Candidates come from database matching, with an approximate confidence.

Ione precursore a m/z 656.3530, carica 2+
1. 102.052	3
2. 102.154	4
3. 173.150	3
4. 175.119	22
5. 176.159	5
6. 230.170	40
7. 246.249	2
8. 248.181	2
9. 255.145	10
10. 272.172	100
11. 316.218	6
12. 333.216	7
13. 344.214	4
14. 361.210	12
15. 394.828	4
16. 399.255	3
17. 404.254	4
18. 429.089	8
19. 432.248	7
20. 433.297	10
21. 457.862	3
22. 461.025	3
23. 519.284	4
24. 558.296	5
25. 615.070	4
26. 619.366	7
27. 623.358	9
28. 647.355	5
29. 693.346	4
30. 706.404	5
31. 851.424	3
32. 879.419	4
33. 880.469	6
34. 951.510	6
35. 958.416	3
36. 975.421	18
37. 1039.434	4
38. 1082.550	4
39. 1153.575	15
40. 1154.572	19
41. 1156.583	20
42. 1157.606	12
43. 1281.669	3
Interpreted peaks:
y2 +GK(tmt): 433.297
y4 +GE: 619.366
y5 +S: 706.404
y7 +SS: 880.469
y8 +A: 951.510
b1 +(tmt)-M: 361.210
b2 +A: 432.248
b3 +S: 519.284
b5 +SS: 693.346
b7 +GE: 879.419
a1: 333.216
a2: 404.254
a7: 851.424
prec-H2O²⁺: 647.355
cleaved tag: 230.170
Peptide call: (tmt)-MASSSGEGK(tmt)
Probability: 99%
PTMs: a TMT 6/10/11-plex tag on the N-terminus and a TMT 6/10/11-plex tag on K9; Chemical formula: C48[13C]8H96N12[15N]2O19S; Cleavages seen: 6 of 8; Taxon: Rattus norvegicus; Order not shown by the fragments: G6-E7, G8-K9

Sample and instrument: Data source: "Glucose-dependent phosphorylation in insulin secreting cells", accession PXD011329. Origin (species): Rattus norvegicus. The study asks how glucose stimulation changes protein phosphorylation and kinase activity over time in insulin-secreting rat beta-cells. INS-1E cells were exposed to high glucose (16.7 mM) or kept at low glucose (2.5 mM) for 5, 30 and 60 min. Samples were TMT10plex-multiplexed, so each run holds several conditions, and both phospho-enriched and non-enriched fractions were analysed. Experimental condition: strain: INS-1E; material: cell lysate; medium: Krebs-Ringer bicarbonate HEPES buffer; multiplexed conditions: high glucose 16.7 mM and low glucose 2.5 mM at 5, 30 and 60 min. The peptides come from proteins digested with trypsin. Instrument | LTQ Orbitrap Elite.